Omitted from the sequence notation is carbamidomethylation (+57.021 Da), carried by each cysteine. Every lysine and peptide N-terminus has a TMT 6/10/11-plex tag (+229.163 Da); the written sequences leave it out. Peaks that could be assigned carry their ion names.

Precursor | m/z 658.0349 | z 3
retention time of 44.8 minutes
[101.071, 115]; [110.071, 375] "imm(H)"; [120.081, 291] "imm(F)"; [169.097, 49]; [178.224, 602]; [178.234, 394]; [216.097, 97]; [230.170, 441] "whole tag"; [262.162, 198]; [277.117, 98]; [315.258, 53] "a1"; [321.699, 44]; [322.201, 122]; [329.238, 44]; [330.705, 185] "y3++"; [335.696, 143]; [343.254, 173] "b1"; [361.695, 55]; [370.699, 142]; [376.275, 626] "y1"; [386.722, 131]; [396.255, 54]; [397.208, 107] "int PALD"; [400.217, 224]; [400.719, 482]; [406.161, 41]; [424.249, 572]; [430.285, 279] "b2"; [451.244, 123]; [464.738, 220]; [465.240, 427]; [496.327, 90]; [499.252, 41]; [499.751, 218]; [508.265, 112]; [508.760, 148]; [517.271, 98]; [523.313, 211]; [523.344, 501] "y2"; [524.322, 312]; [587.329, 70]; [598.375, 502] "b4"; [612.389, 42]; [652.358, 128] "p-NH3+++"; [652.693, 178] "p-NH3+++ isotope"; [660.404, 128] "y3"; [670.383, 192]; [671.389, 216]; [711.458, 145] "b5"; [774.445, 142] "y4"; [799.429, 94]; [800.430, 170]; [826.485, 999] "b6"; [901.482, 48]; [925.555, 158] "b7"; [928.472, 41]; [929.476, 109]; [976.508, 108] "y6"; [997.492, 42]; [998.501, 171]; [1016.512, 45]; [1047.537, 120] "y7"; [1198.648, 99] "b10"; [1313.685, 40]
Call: LSPALDVASDNHFK (very high, 99%)
Formula: C83[13C]8H144N20[15N]2O26
Calculated mass: 1971.0831 Da
Bond coverage: 11 of 13
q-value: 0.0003
From protein: Elongin-A (Eloa, Q63187)

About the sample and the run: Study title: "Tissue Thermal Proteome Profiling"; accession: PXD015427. Sample from Rattus norvegicus. Digestion was done with trypsin. Acquisition: HCD on Q Exactive.